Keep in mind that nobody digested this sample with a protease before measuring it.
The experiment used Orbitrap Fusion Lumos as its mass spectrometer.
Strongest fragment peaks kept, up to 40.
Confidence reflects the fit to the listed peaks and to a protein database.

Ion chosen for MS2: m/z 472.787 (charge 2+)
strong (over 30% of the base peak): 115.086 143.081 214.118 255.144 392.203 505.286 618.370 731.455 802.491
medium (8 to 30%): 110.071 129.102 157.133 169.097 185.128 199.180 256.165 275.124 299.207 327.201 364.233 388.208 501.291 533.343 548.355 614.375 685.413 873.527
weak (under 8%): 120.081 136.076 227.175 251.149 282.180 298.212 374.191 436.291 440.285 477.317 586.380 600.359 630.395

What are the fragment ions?
y2 255.144 | y3 392.203 | y4 505.286 | y5 618.370 | y6 731.455 | y7 802.491 | y8 873.527 | b2 143.081 | b3 214.118 | b4 327.201 | b5 440.285 | y3-H2O 374.191 | a2 115.086 | a4 299.207 | internal AL-CO 157.133 | internal AL 185.128 | internal LI-CO 199.180 | internal LI 227.175 | internal IH 251.149 | internal AAL 256.165 | internal HH 275.124 | internal ALI 298.212 | internal IIH 364.233 | internal IHH 388.208 | internal LIIH 477.317 | internal IIHH 501.291 | imm(H) 110.071

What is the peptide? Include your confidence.
AAALIIHHV
Estimated probability: 99%
Also possible: none found

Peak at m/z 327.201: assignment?
The annotation at m/z 327.201 is b4, which stands for the first 4 residues (AAAL), charge 1+.

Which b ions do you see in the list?
b2, b3, b4 and b5.